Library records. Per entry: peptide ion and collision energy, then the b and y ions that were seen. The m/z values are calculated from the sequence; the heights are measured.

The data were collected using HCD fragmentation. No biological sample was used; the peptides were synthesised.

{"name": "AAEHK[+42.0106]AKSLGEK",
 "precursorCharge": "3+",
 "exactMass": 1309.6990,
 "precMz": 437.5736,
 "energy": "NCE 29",
 "m_z": [143.081,147.113,272.124,276.155,331.198,333.177,366.716,389.714,409.183,433.230,446.261,451.769,489.772,518.283,520.298,533.293,579.289,582.804,584.820,620.338,650.326,661.388,732.425,865.453,902.531,1039.589],
 "height": [39.99,32.01,1.00,5.00,4.00,18.01,2.00,2.00,4.00,6.00,11.00,23.00,2.00,4.00,100.00,33.01,15.00,9.00,70.02,85.01,18.01,11.00,18.99,1.00,18.01,1.00],
 "ann": ["b_2","y_1","b_3","y_2","y_6++","y_3","y_7++","b_7++","b_4","b_8++","y_4","y_8++","b_9++","b_10++","y_9++","y_5","b_5","b_11++","y_10++","y_11++","b_6","y_6","y_7","b_8","y_8","y_9"]}

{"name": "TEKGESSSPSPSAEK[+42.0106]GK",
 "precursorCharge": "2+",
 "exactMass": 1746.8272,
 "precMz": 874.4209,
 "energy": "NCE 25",
 "m_z": [147.113,204.134,231.098,359.193,374.240,503.282,545.257,632.289,719.321,758.404,759.376,801.368,806.353,942.489,990.437,1029.521,1116.553,1203.585,1245.559,1374.602,1389.649],
 "height": [3.00,17.00,3.00,6.00,13.00,6.00,29.00,15.00,10.00,24.00,100.00,5.00,45.00,73.00,20.00,30.00,25.00,35.01,5.00,14.00,38.99],
 "ann": ["y_1","y_2","b_2","b_3","y_3","y_4","b_5","b_6","b_7","y_7","y_15++","b_16++","b_8","y_9","b_10","y_10","y_11","y_12","b_13","b_14","y_14"]}

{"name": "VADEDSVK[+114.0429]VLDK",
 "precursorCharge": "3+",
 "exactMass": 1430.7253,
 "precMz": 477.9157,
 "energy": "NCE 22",
 "m_z": [147.113,171.113,262.140,286.140,358.719,375.224,408.253,415.182,451.769,474.292,479.727,509.282,530.209,573.804,617.241,631.317,643.317,666.836,716.310,716.430,815.499,902.531,958.448,1017.557,1057.516],
 "height": [8.00,29.00,20.00,3.00,13.00,15.00,4.00,2.00,8.00,24.00,4.00,6.00,5.00,10.00,10.00,91.02,2.00,100.00,3.00,26.00,4.00,5.00,3.00,5.00,1.00],
 "ann": ["y_1","b_2","y_2","b_3","y_5++","y_3","y_6++","b_4","y_7++","y_4","b_8++","y_8++","b_5","y_9++","b_6","y_10++","b_11++","y_11++","b_7","y_5","y_6","y_7","b_8","y_8","b_9"]}

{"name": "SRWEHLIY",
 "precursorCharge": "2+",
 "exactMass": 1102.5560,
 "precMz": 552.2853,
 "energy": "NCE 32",
 "m_z": [182.081,244.140,295.165,348.664,405.206,461.748,559.262,696.321,809.405,922.489],
 "height": [7.00,1.00,11.00,100.00,60.99,11.00,14.00,83.01,34.01,3.00],
 "ann": ["y_1","b_2","y_2","b_5++","b_6++","b_7++","b_4","b_5","b_6","b_7"]}

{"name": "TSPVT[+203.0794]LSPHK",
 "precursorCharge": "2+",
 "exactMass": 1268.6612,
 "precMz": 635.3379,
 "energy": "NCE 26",
 "m_z": [147.113,189.087,284.172,381.224,385.208,468.257,541.298,581.341,584.814,885.468,984.536,1081.589],
 "height": [2.00,24.00,1.00,16.00,4.00,16.00,100.00,8.00,3.00,7.00,2.00,24.00],
 "ann": ["y_1","b_2","y_2","y_3","b_4","y_4","y_8++","y_5","y_9++","y_6","y_7","y_8"]}

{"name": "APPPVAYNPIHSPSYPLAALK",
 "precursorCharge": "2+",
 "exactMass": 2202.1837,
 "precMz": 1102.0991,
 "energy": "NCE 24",
 "m_z": [147.113,169.097,260.197,266.150,331.234,363.203,402.271,462.271,533.308,612.408,696.372,754.417,775.471,796.399,810.414,835.949,871.467,901.467,936.986,959.556,969.528,972.504,1018.054,1020.551,1029.046,1046.588,1066.581,1157.610,1183.647,1244.642,1296.731,1341.695,1393.784,1428.727,1507.827,1591.790,1670.890,1741.927,1801.927,1872.964,1938.048,1944.001],
 "height": [1.00,25.00,4.00,8.00,10.00,1.00,9.00,8.00,12.00,26.00,14.00,2.00,3.00,2.00,25.00,2.00,3.00,8.00,14.00,25.00,2.00,32.01,100.00,11.00,26.00,22.00,33.01,18.99,10.00,13.00,2.00,1.00,24.00,2.00,10.00,10.00,8.00,3.00,1.00,2.00,7.00,1.00],
 "ann": ["y_1","b_2","y_2","b_3","y_3","b_4","y_4","b_5","b_6","y_6","b_7","y_14++","y_7","b_15++","b_8","y_15++","y_16++","b_17++","b_18++","y_9","y_18++","b_19++","y_19++","b_10","b_20++","y_10","y_20++","b_11","y_11","b_12","y_12","b_13","y_13","b_14","y_14","b_15","y_15","y_16","b_17","b_18","y_18","b_19"]}

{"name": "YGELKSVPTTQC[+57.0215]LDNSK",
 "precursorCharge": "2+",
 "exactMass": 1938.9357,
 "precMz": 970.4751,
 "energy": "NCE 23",
 "m_z": [221.092,234.145,348.188,350.135,463.215,576.299,591.314,678.346,736.329,739.369,777.414,795.911,860.433,864.388,888.943,897.422,965.436,975.515,1163.536,1204.621,1262.604,1349.637,1477.732,1592.762],
 "height": [2.00,2.00,21.00,17.00,22.00,2.00,18.01,13.00,5.00,10.00,73.00,18.99,2.00,2.00,2.00,5.00,4.00,2.00,100.00,2.00,12.00,29.00,4.00,8.00],
 "ann": ["b_2","y_2","y_3","b_3","y_4","y_5","b_5","b_6","y_6","y_13++","b_7","y_14++","y_15++","y_7","y_16++","b_16++","y_8","b_9","y_10","b_11","y_11","y_12","y_13","b_14"]}

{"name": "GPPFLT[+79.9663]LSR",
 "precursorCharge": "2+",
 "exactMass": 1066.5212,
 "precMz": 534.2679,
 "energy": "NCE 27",
 "m_z": [155.081,175.119,252.134,262.151,375.235,399.203,457.231,505.757,512.287,556.249,669.333,913.454],
 "height": [45.00,4.00,6.00,6.00,6.00,4.00,12.00,9.00,9.00,4.00,5.00,100.00],
 "ann": ["b_2","y_1","b_3","y_2","y_3","b_4","y_7++","y_8++","b_5","y_4","y_5","y_7"]}

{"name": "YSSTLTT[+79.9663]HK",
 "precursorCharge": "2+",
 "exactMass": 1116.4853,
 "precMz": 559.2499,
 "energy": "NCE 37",
 "m_z": [147.113,251.103,284.172,340.162,390.686,465.186,477.718,566.233,679.317,780.365,867.397,954.429],
 "height": [30.00,95.02,100.00,8.00,8.00,8.00,4.00,22.00,37.01,32.01,52.98,36.01],
 "ann": ["y_1","b_2","y_2","y_5++","y_6++","y_3","y_8++","y_4","y_5","y_6","y_7","y_8"]}

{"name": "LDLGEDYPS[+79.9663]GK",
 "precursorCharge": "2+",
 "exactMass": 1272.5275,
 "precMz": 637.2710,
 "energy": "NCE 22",
 "m_z": [147.113,204.134,229.118,342.202,399.224,468.185,523.216,528.266,580.729,631.249,643.293,746.276,806.357,875.318,932.340,1045.424,1160.451],
 "height": [5.00,5.00,79.00,35.01,13.00,39.99,81.01,18.01,13.00,22.00,14.00,41.99,34.01,20.00,100.00,58.01,23.00],
 "ann": ["y_1","y_2","b_2","b_3","b_4","y_4","y_9++","b_5","y_10++","y_5","b_6","y_6","b_7","y_7","y_8","y_9","y_10"]}

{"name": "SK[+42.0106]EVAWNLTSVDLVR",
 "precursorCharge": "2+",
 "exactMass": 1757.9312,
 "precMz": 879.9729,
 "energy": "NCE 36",
 "m_z": [175.119,258.145,387.187,387.271,486.256,502.298,789.446,902.531,1016.573,1202.653,1273.690],
 "height": [41.99,100.00,91.99,41.99,11.00,10.00,20.00,10.00,34.01,22.00,11.00],
 "ann": ["y_1","b_2","b_3","y_3","b_4","y_4","y_7","y_8","y_9","y_10","y_11"]}

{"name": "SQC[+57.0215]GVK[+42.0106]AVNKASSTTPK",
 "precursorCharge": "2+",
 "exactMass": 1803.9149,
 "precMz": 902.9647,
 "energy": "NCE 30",
 "m_z": [216.098,244.166,345.213,376.129,532.218,620.325,637.359,691.362,702.324,795.419,859.449,872.429,933.500,1032.568,1103.605,1273.711,1429.801,1561.764],
 "height": [25.00,93.99,9.00,10.00,21.00,13.00,10.00,22.00,9.00,100.00,9.00,13.00,30.00,36.01,56.98,62.99,10.00,9.00],
 "ann": ["b_2","y_2","y_3","b_3","b_5","y_6","y_12++","y_7","b_6","y_15++","y_16++","b_8","y_9","y_10","y_11","y_12","y_14","b_15"]}

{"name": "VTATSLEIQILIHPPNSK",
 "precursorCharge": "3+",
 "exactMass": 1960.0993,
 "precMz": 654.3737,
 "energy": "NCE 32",
 "m_z": [147.113,201.123,234.145,272.160,340.180,348.188,373.208,445.241,453.264,509.806,542.293,573.324,573.835,630.377,679.352,694.898,702.367,751.440,792.436,794.956,845.480,880.999,905.520,931.523,1018.604,1146.663,1259.747,1388.790],
 "height": [2.00,34.01,3.00,1.00,3.00,2.00,5.00,8.00,2.00,2.00,100.00,1.00,4.00,11.00,30.00,12.00,1.00,10.00,15.00,13.00,18.01,16.00,26.00,7.00,21.00,17.00,11.00,5.00],
 "ann": ["y_1","b_2","y_2","b_3","y_6++","y_3","b_4","y_4","y_8++","y_9++","y_5","b_6","y_10++","y_11++","y_6","y_12++","b_7","y_13++","y_7","y_14++","y_15++","y_16++","y_8","y_17++","y_9","y_10","y_11","y_12"]}

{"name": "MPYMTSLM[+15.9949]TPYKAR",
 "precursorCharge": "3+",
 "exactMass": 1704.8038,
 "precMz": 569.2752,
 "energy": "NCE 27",
 "m_z": [175.119,229.101,246.156,317.687,368.211,374.251,392.164,441.729,498.271,523.204,537.314,541.787,592.311,634.367,657.831,711.284,735.415,739.363,787.889,824.368,882.450,995.534,1082.566,1183.614],
 "height": [9.38,10.94,4.69,10.94,6.25,3.12,29.69,4.69,10.94,3.12,6.25,28.12,70.31,37.50,68.75,3.12,15.62,65.62,100.00,3.12,7.81,3.12,6.25,6.25],
 "ann": ["y_1","b_2","y_2","y_5++","y_6++","y_3","b_3","y_7++","y_8++","b_4","y_4","y_9++","y_10++","y_5","y_11++","b_6","y_6","y_12++","y_13++","b_7","y_7","y_8","y_9","y_10"]}